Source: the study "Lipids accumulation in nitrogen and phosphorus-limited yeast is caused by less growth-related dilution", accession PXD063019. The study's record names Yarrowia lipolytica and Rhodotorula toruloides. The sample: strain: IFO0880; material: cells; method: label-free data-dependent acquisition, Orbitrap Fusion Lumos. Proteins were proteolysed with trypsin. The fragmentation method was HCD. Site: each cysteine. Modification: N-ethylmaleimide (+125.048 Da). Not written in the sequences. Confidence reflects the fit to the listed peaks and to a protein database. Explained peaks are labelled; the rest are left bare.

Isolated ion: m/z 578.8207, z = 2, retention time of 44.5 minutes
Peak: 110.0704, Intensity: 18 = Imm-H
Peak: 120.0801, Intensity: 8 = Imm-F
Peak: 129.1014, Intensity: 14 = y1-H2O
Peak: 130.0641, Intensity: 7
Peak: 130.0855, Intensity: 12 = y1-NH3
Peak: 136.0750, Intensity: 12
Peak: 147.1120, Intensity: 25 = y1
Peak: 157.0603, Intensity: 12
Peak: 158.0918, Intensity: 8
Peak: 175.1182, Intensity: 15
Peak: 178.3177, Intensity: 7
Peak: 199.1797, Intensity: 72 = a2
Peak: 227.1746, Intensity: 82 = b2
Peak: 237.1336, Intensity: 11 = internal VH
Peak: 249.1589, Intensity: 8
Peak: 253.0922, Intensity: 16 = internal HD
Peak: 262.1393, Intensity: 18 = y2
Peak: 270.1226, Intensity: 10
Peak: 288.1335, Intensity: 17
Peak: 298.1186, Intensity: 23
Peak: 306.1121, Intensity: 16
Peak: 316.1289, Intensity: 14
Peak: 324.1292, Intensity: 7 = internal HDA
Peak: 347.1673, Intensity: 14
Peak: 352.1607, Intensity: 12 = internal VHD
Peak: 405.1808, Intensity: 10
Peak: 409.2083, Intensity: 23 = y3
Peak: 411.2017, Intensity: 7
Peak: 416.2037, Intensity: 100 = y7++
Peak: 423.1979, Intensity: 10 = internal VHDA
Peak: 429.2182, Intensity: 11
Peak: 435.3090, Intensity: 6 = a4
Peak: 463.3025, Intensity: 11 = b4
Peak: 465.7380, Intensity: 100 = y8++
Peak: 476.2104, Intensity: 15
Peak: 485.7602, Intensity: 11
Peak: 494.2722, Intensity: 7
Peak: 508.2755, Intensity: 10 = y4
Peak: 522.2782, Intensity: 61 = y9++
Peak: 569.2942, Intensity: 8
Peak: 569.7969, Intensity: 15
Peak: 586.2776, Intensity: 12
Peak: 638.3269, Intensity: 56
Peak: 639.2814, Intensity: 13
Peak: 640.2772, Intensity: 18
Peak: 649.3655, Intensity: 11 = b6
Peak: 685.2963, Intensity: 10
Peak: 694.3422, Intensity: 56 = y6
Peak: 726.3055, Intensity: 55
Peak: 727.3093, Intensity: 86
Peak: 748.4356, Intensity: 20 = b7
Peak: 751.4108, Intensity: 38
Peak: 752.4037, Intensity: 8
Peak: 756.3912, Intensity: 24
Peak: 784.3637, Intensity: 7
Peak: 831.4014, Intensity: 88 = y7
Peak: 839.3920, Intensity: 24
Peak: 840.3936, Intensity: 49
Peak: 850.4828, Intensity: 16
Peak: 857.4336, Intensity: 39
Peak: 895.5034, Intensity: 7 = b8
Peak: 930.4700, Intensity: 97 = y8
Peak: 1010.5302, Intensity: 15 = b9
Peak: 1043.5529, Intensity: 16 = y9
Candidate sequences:
1. ILVHDAVFDK	99%
PTMs: none | Molecular formula: C54H85N13O15 | Mass error: -1.7 ppm | Share of listed intensity explained: 57% | Backbone bonds with an ion: 8 of 9 | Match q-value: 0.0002